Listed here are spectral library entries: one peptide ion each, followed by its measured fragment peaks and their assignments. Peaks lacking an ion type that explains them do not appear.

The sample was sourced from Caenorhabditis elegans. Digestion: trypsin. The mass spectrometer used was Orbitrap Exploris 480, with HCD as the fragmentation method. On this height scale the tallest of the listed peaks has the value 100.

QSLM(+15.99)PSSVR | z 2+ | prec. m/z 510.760
158.091 / 1 = y1-NH3
173.128 / 2 = int. SL-CO
175.118 / 8 = y1
188.102 / 5 = a2
198.086 / 8 = b2-H2O
199.070 / 2 = b2-NH3
201.123 / 1 = int. SL
216.097 / 7 = b2
261.125 / 2 = int. LM(+15.99)
273.154 / 5 = y5++
274.186 / 2 = y2
311.170 / 6 = b3-H2O
312.153 / 13 = b3-NH3
314.672 / 2 = y6-CH4SO++
329.182 / 5 = b3
346.672 / 5 = y6++
361.218 / 3 = y3
394.205 / 1 = y7-H2O++
403.212 / 1 = y7++
448.250 / 4 = y4
458.204 / 4 = b4-H2O
459.189 / 6 = b4-NH3
476.216 / 1 = b4
478.759 / 3 = parent-CH4SO++
501.753 / 45 = parent-H2O++
527.292 / 2 = y5-H2O
528.276 / 3 = y5-NH3
545.301 / 100 = y5
628.338 / 10 = y6-CH4SO
692.336 / 13 = y6
741.422 / 9 = y7-CH4SO
805.419 / 9 = y7
828.453 / 4 = y8-CH4SO
892.450 / 5 = y8
Estimated probability: 99%

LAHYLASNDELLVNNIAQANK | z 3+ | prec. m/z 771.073
129.102 / 19 = y1-H2O
130.086 / 7 = y1-NH3
147.112 / 16 = y1
199.179 / 6 = int. LL-CO
200.102 / 6 = int. AQ
214.118 / 8 = int. VN
227.175 / 5 = int. LL
229.091 / 14 = int. NN
245.075 / 8 = int. DE
261.154 / 24 = y2
317.109 / 5 = int. SND
322.185 / 15 = b3
328.161 / 7 = int. VNN
332.191 / 31 = y3
342.177 / 12 = int. NNI
413.213 / 6 = int. NNIA
441.242 / 7 = int. LVNN
442.241 / 8 = y4-H2O
443.223 / 12 = y4-NH3
460.249 / 25 = y4
484.728 / 6 = b9-NH3++
485.249 / 19 = b4
493.238 / 25 = b9++
531.286 / 58 = y5
549.247 / 11 = b10-NH3++
557.759 / 43 = b10++
598.333 / 23 = b5
605.790 / 8 = b11-NH3++
614.299 / 23 = b11++
644.370 / 18 = y6
669.370 / 27 = b6
670.839 / 7 = b12++
756.397 / 10 = b7
758.414 / 30 = y7
834.416 / 6 = b15++
852.432 / 5 = b8-H2O
855.430 / 16 = y8-NH3
870.445 / 8 = b8
872.454 / 93 = y8
954.492 / 14 = y9-NH3
971.522 / 71 = y9
985.466 / 31 = b9
1067.572 / 7 = y10-NH3
1084.606 / 34 = y10
1097.492 / 6 = b10-NH3
1114.510 / 100 = b10
1210.579 / 6 = b11-NH3
1227.596 / 64 = b11
1340.681 / 24 = b12
1439.743 / 6 = b13
1440.748 / 8 = b13 M+1
Estimated probability: 99%